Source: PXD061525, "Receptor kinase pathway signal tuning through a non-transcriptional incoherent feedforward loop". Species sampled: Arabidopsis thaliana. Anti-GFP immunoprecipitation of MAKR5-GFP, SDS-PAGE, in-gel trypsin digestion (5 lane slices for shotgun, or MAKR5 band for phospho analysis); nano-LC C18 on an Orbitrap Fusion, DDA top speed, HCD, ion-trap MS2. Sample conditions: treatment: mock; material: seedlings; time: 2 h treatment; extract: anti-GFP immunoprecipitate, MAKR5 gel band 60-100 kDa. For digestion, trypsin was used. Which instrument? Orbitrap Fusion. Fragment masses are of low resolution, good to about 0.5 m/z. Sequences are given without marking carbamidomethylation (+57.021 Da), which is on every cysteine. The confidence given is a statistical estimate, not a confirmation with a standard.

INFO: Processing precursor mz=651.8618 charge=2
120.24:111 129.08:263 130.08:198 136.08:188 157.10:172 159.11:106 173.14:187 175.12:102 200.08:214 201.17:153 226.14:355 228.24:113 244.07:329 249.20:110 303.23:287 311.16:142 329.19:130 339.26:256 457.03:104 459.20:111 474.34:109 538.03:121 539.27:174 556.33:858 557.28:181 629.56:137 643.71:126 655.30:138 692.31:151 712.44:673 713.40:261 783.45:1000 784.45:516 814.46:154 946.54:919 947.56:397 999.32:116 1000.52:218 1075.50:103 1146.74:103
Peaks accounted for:
  175.12 y1
  459.20 y4
  556.33 y5
  655.30 y6
  712.44 y7
  783.45 y8
  946.54 y9
  1146.74 y11
  157.10 b2
  244.07 b3
  539.27 y5-NH3
  226.14 b3-H2O
  339.26 b4-H2O
  129.08 a2
  329.19 a4 or y3-NH3
  136.08 imm Y
  557.28 y5 iso1
  713.40 y7 iso1
  784.45 y8 iso1
  947.56 y9 iso1
Shortlist: {"GVSLYAGVPLNGR": "near certain"}
Formula: C58H95N17O17 | Theoretical neutral mass: 1301.7092 Da | Error: -0.1 ppm | Backbone bonds with an ion: 9 of 12 | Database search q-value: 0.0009 | From protein: Subtilisin-like protease SBT1.6 (SBT1.6, O49607) | Location: 352-364 | Organism: Arabidopsis thaliana | Stretches of unproven order: G1-V2, L10-G12